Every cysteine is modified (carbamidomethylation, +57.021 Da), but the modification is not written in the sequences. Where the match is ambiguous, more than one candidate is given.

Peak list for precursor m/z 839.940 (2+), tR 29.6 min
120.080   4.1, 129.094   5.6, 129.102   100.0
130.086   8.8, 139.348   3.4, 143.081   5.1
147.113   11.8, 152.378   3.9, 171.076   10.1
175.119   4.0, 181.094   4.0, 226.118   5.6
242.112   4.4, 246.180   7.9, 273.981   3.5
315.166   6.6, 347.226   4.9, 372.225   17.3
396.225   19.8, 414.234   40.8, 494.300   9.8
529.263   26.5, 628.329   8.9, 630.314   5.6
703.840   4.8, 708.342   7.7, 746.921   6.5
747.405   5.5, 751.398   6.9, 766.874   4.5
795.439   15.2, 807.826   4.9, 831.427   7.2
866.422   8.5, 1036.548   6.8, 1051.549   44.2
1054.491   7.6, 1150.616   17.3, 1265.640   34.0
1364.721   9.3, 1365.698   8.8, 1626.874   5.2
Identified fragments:
* 120.080 = imm(F)
* 129.102 = y1-H2O
* 130.086 = y1-NH3
* 147.113 = y1
* 246.180 = y2
* 315.166 = b3
* 347.226 = y3
* 396.225 = b4-H2O
* 414.234 = b4
* 494.300 = y4
* 529.263 = b5
* 628.329 = b6
* 708.342 = b13-H2O^2
* 751.398 = y6
* 766.874 = b14^2
* 795.439 = b8-H2O
* 831.427 = prec-NH3^2
* 866.422 = y7
* 1051.549 = y9
* 1150.616 = y10
* 1265.640 = y11
* 1364.721 = y12
Ranking: {"GEKVDVGKDQEFTVK": 0.99}
Mods: none
Calculated monoisotopic mass: 1677.8574 Da
Protein match: Filamin-A (FLNA, P21333)
Position in protein: 980-994
Observed mass: 1677.865 Da
Order not shown by the fragments: G1-K3, G7-K8, Q10-E11

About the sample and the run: The origin of the sample is Homo sapiens. Sample details: material: saphenous vein tissue; clinical group: varicose vein; extract: 4 M guanidine hydrochloride extract. Fragmentation was done with HCD.